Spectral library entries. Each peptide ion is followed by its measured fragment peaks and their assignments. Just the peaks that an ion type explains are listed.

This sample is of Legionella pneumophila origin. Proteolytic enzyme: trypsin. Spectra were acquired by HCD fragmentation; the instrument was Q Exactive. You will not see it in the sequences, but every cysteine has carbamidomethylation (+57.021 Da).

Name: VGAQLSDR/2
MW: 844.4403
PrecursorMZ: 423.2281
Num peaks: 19
101.072 13 immonium Q
129.066 6 int. GA
129.103 14 a2
157.097 42 b2
175.119 30 y1
200.103 14 int. AQ
228.135 9 b3
257.125 8 int. GAQ
290.146 5 y2
300.659 10 y5-H2O++
356.193 4 b4
377.178 37 y3
490.263 59 y4
600.311 5 y5-H2O
601.295 14 y5-NH3
618.322 29 y5
689.359 27 y6
729.354 9 y7-NH3
746.381 100 y7
Confidence in the match: firm

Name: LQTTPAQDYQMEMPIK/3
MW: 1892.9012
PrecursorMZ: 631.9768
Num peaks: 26
101.072 23 immonium Q
104.053 11 immonium M
129.103 14 y1-H2O
130.087 24 y1-NH3
136.076 100 immonium Y
147.113 28 y1
169.098 9 int. PA
183.150 15 int. PI-CO
211.145 12 int. PI
225.124 9 b2-NH3
242.150 35 b2
244.093 9 int. QD
260.197 9 y2
297.156 15 int. PAQ
357.250 62 y3
412.183 43 int. PAQD
426.235 23 b4-H2O
444.246 11 b4
488.291 27 y4
617.334 18 y5
748.374 46 y6
855.423 11 b8
859.406 17 y7-NH3
876.434 21 y7
1039.497 9 y8
1154.525 13 y9
Confidence in the match: firm

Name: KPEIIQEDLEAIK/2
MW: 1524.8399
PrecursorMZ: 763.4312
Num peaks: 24
102.055 40 immonium E
129.102 85 y1-H2O
130.086 49 y1-NH3
147.113 100 y1
199.108 23 int. PE-CO
226.155 54 b2
227.103 40 int. PE
242.150 39 int. IQ
260.197 38 y2
331.234 38 y3
337.187 26 b3-H2O
340.186 38 int. PEI
468.281 26 b4
573.361 29 y5
699.380 35 y12++
754.422 43 precursor-H2O++
945.488 41 y8
953.493 37 b8
1058.573 58 y9
1171.657 33 y10
1195.621 32 b10
1266.658 58 b11
1300.699 34 y11
1397.753 52 y12
Confidence in the match: firm

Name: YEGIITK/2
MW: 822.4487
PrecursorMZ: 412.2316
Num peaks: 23
102.055 4 immonium E
129.102 9 y1-H2O
130.086 4 y1-NH3
136.076 100 immonium Y
143.118 3 int. GI-CO
147.113 8 y1
171.113 2 int. GI
187.071 1 int. EG
187.144 5 int. IT-CO
215.139 4 int. IT
230.150 5 y2-H2O
248.160 24 y2
265.118 34 a2
284.197 4 int. GII
293.113 10 b2
300.155 5 int. EGI
350.134 4 b3
361.244 11 y3
385.244 4 int. GIIT
474.328 2 y4
531.350 35 y5
642.382 7 y6-H2O
660.393 22 y6
Confidence in the match: firm

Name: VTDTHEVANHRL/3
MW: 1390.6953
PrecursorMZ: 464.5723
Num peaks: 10
110.072 100 immonium H
132.102 43 y1
173.128 50 a2
201.123 38 b2
538.783 49 y9++
596.299 36 y10++
610.341 42 y5
646.821 92 y11++
709.411 50 y6
838.453 71 y7
Confidence in the match: firm

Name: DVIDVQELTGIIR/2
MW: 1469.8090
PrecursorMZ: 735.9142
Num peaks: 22
175.119 19 y1
187.108 80 a2
187.145 8 int. LT-CO
215.103 100 b2
215.139 12 int. LT
229.119 15 int. ID
243.134 18 int. EL
288.203 16 y2
328.187 22 b3
443.214 48 b4
458.310 28 y4
472.204 6 int. DVQE
542.283 9 b5
559.357 37 y5
672.442 35 y6
801.484 48 y7
911.534 8 y8-H2O
912.514 13 y8-NH3
929.543 93 y8
1028.612 36 y9
1143.639 77 y10
1256.722 15 y11
Confidence in the match: firm